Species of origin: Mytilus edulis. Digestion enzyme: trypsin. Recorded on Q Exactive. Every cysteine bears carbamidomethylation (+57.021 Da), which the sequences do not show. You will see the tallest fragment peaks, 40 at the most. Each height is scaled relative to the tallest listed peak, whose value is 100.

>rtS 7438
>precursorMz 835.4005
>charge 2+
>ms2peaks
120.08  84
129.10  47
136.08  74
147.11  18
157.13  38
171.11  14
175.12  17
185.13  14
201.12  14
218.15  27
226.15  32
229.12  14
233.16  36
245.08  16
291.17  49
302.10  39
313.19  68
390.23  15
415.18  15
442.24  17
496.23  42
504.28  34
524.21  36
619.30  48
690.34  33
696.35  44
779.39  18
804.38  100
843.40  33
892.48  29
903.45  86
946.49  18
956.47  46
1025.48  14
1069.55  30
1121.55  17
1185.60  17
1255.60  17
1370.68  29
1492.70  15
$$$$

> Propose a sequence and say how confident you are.
IGEDADLLM(ox)SLYDAK (confidence 0.99)

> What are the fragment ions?
129.10 [y1-H2O] | 136.08 [imm(Y)] | 147.11 [y1] | 171.11 [b2] | 201.12 [y2-NH3] | 218.15 [y2] | 302.10 [internal GED] | 415.18 [b4] | 496.23 [y4] | 619.30 [y11-H2O^2] | 696.35 [y6] | 779.39 [y7-CH4SO] | 843.40 [y7] | 956.47 [y8] | 1069.55 [y9] | 1255.60 [y11] | 1370.68 [y12] | 1492.70 [y14-CH4SO]

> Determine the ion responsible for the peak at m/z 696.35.
The ion at m/z 696.35 is y6, corresponding to the last 6 residues (SLYDAK), charge 1+.

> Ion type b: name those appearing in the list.
b2 and b4.

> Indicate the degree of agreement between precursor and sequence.
Error -3.1 ppm vs. calculated m/z 835.4031.

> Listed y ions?
y1, y2, y4, y6, y7, y8, y9, y11 and y12.